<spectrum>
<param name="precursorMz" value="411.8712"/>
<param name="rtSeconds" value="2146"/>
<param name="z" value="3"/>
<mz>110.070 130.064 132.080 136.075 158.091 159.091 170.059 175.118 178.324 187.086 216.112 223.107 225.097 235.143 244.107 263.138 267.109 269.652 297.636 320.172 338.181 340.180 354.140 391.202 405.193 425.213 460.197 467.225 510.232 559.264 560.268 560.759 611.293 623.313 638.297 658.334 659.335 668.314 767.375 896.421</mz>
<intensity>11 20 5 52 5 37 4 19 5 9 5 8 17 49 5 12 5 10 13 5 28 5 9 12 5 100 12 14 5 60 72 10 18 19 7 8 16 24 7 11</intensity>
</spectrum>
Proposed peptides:
1. LSHEVGWSYR (confident, 99%)
Modifications: none
Error: -1.7 ppm
Intensity explained: 57%
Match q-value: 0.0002
Order not fixed by the main ion series: S2-H3
Fragment annotation: 175.12 = y_1 | 425.21 = y_3 | 611.29 = y_4 | 668.31 = y_5 | 767.38 = y_6 | 560.76 = y_9(2+) | 338.18 = b_3 | 467.23 = b_4 | 623.31 = b_6 | 405.19 = b_7(2+) | 896.42 = b_8 | 158.09 = y_1-NH3 | 297.64 = y_4-NH3(2+) | 320.17 = b_3-H2O | 216.11 = internal GW-CO | 225.10 = internal SH | 244.11 = internal GW | 267.11 = internal HE | 354.14 = internal SHE | 110.07 = H immonium | 136.08 = Y immonium | 159.09 = W immonium

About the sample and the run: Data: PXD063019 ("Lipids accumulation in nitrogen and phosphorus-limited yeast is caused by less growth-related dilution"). Species listed for the study: Yarrowia lipolytica and Rhodotorula toruloides. Recorded for this sample: strain: IFO0880; material: cells; method: label-free data-dependent acquisition, Orbitrap Fusion Lumos. Digestion: trypsin. Peptides were fragmented with HCD.